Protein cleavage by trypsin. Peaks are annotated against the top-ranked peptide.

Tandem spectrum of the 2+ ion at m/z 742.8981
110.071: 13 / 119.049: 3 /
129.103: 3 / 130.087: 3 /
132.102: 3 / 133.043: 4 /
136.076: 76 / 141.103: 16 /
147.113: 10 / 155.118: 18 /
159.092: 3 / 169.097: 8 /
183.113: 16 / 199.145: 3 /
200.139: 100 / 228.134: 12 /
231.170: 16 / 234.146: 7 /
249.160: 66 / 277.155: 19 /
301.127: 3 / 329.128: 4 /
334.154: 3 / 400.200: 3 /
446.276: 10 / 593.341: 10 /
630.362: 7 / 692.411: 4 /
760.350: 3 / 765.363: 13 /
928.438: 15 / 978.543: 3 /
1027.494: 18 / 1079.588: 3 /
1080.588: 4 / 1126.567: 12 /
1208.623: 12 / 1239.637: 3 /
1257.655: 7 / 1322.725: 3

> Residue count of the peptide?
12 residues long.

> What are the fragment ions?
147.113 is y1, 446.276 is y3, 593.341 is y4, 692.411 is y5, 978.543 is y8, 1079.588 is y9, 1208.623 is y10, 277.155 is b2, 129.103 is y1-18, 130.087 is y1-17, 249.160 is a2, 334.154 is internal FW, 136.076 is immonium Y, 159.092 is immonium W, 1080.588 is y9 13C

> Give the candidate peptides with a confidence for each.
YIETNTAVFWIK, probability 0.90